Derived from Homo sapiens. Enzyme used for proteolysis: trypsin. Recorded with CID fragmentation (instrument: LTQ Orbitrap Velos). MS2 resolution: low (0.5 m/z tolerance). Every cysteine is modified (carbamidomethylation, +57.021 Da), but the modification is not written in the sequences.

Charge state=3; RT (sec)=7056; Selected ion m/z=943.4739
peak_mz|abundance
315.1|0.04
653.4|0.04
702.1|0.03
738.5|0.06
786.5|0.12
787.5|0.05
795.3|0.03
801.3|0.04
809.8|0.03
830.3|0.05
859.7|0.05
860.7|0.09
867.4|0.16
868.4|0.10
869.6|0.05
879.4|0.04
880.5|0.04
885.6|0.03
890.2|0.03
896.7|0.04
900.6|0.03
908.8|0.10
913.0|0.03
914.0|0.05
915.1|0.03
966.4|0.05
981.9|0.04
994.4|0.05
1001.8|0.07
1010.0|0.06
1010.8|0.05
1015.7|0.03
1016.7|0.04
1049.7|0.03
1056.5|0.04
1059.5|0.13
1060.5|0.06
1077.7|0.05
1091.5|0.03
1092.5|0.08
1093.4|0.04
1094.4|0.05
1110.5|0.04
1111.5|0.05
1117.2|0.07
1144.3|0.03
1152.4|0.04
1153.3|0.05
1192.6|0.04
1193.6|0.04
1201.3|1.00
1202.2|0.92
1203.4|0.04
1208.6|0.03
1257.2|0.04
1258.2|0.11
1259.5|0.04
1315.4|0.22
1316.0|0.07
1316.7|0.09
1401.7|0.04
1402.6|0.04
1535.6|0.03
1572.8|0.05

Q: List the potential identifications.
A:
  AQDLPADVQTAFPHELEVPALSEGQR(+10.01) (confidence 99%)

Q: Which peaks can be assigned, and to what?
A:
867.4	y8
966.4	y9 +V
1208.6	y11 +LE
786.5	y14++ +PHE
1010.0	y18++
1059.5	y19++ +V
1117.2	y20++ +D
1201.3	y22++ +PA
1315.4	y24++ +DL
315.1	b3 +AQD
1110.5	b11
1092.5	b11-H2O
868.4	y8 isotope
1093.4	b11-H2O isotope

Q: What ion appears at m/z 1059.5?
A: The peak at m/z 1059.5 belongs to y19++, i.e. the last 19 residues (VQTAFPHELEVPALSEGQR), charge 2+.

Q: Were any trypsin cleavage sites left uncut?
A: No, none.

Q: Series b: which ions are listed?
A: b3 and b11.